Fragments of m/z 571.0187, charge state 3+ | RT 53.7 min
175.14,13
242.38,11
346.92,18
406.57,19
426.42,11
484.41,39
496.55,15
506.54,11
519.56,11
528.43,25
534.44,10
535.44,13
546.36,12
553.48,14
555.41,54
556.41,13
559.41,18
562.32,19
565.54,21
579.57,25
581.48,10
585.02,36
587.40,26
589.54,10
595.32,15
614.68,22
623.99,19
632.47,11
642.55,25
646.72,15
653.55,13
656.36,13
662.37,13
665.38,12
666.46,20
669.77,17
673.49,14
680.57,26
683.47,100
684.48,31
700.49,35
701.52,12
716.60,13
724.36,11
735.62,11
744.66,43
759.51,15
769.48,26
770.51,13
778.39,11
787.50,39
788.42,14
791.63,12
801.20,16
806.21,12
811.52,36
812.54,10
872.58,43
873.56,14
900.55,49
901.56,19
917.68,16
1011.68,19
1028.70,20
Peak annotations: {"175.14": "y1", "484.41": "y4", "555.41": "y5", "683.47": "y6", "811.52": "y7", "406.57": "y7++", "1011.68": "y9", "587.40": "b5", "700.49": "b6", "787.50": "b7", "900.55": "b8", "1028.70": "b9", "614.68": "b11++", "666.46": "y6-NH3", "559.41": "a5", "556.41": "y5 isotope", "684.48": "y6 isotope", "701.52": "b6 isotope", "788.42": "b7 isotope", "812.54": "y7 isotope", "901.56": "b8 isotope"}
Best hit: MRSVLISLKQAPLVR
Probability correct: 99%
Modified residues: none
Calculated monoisotopic mass: 1710.0338 Da
Precursor error: +0.3 ppm
Explained intensity: 46%
From protein: Clathrin light chain (CLTA, A0A6J0TFA1)
Location: 234-248
Precursor neutral mass: 1710.034 Da
Order not shown by the fragments: M1-L5, P12-V14

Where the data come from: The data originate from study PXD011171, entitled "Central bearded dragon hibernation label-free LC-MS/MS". Sample species: Pogona vitticeps. The study profiles transcriptome and proteome changes across the hibernation season in a reptile, the central bearded dragon. Brain, heart and skeletal muscle were taken from three male animals per time point; proteomics compared late hibernation with 2 months post-arousal using label-free quantification. The proteins underwent trypsin digestion. Spectrometer: Orbitrap Fusion Lumos. Fragments were measured at unit resolution, so match them within 0.5 m/z.